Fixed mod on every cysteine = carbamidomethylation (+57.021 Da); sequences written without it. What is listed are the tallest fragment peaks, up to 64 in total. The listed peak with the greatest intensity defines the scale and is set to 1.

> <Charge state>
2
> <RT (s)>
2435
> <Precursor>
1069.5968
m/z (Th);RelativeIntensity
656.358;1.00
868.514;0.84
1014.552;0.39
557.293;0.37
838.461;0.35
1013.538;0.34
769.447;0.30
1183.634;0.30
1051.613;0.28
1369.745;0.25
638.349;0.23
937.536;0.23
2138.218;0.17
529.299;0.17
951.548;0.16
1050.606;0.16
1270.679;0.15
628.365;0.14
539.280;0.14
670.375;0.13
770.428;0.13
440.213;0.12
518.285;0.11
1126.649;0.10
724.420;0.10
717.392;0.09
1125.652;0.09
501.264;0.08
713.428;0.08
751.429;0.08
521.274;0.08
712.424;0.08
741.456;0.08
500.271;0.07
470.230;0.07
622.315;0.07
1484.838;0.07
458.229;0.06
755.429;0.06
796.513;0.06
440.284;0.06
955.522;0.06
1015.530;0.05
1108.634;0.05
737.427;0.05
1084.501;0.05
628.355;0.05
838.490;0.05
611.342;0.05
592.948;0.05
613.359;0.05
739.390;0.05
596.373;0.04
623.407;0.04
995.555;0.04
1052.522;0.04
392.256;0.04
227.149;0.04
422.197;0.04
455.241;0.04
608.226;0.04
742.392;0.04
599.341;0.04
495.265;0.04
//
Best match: GVATEVVIVSIGPAQAQETIR
Probability: 90%
Molecular formula: C93H160N26O31; Calculated monoisotopic mass: 2137.1743 Da; Backbone bonds with an ion: 8 of 20; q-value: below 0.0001; Source protein: Electron transfer flavoprotein subunit beta (CCNA_00764, A0A0H3C4K0); Location: 53-73; Protein's organism: Caulobacter vibrioides; Observed mass: 2137.179 Da; Order taken from the database: G1-E5, I11-G12, P13-Q15, A16-R21
Peak annotations:
440.213	b5-H2O
458.229	b5
501.264	y4-NH3
529.299	a6
539.280	b6-H2O
557.293	b6
628.365	a7
638.349	b7-H2O
656.358	b7
717.392	y6
741.456	a8
751.429	b8-H2O
769.447	b8
868.514	b9
937.536	b10-H2O
1013.538	y9
1125.652	b12
1126.649	b12 iso1
1183.634	y11
1270.679	y12
1369.745	y13

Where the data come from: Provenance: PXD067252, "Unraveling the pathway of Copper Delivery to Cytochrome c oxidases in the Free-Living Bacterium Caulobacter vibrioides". Derived from Caulobacter vibrioides NA1000. The sample: strain: NA1000; material: whole cells. Protein digestion was performed with trypsin. Mass spectrometer used: timsTOF Pro.